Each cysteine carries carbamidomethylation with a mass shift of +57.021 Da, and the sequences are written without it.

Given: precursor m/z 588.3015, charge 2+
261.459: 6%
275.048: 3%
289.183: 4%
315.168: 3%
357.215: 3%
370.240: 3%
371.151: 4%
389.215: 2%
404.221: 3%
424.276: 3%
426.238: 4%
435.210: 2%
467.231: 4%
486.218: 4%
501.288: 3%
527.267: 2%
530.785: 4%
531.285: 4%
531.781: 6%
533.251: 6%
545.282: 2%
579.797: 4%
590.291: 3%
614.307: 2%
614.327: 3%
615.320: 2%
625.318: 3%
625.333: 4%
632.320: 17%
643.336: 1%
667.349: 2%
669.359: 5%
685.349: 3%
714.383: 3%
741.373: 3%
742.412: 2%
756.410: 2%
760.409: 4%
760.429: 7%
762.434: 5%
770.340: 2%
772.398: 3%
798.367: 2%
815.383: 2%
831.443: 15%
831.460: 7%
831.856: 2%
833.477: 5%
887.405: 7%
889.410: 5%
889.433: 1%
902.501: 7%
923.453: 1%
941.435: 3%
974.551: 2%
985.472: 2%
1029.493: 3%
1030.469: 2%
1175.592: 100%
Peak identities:
289.183	y_3
404.221	y_4
533.251	y_5
632.320	y_6
760.429	y_7
831.460	y_8
902.501	y_9
530.785	y_11^2
643.336	b_7
772.398	b_8
887.405	b_9
1029.493	b_11
614.307	y_6-H2O
742.412	y_7-H2O
625.333	b_7-H2O
435.210	b_9-H2O^2
941.435	b_10-NH3
579.797	precursor-NH3^2
1175.592	precursor
357.215	int KVE
531.285	y_11^2 M+1
Top hit: DSAAAKVEDAAK - 0.99
Modifications: none | Theoretical neutral mass: 1174.5830 Da | Precursor mass error: +4.6 ppm | Protein match: Lipoprotein (BKM63_09630, A0A1J7BT76) | Organism: Flavobacterium johnsoniae | Precursor neutral mass: 1174.588 Da | Termini: one end was not made by the enzyme | Residues the ladder does not order: S2-A3

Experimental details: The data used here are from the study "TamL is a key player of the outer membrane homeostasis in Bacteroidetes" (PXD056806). The sample was obtained from Flavobacterium johnsoniae. Sample details: medium: CYE medium. Enzyme: trypsin. Data acquired on timsTOF Pro.